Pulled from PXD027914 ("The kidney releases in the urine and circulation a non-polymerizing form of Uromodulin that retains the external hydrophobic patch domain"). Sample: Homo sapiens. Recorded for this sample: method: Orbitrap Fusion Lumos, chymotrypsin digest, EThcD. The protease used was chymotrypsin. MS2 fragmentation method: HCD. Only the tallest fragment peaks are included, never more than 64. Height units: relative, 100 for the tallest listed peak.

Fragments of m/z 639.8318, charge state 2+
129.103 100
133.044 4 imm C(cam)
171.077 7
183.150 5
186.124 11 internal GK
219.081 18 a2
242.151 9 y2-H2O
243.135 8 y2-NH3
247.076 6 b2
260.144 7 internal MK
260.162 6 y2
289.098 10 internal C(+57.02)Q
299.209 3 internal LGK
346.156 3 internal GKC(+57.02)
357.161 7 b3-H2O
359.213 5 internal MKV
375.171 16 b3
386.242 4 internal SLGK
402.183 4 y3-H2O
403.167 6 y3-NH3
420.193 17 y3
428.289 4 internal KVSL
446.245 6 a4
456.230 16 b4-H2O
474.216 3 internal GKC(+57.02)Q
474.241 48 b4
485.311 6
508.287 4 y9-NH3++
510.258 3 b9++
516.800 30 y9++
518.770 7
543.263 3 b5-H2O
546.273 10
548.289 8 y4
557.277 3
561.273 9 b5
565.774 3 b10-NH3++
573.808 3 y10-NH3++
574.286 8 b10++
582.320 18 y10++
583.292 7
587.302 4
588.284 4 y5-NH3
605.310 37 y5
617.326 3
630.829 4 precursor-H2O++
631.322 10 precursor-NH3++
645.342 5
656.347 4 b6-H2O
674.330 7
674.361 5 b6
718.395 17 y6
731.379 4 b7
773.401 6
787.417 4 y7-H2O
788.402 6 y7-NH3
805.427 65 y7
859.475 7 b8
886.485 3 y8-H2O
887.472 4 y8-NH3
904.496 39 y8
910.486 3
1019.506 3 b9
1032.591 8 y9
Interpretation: DMKVSLGKC(+57.02)QL
Posterior probability: 0.99
Mods: carbamidomethylation on C9; Matched intensity: 75%; Cleavages seen: 10 of 10; Species: Homo sapiens; Specificity: one end was not made by the enzyme; Order taken from the database: none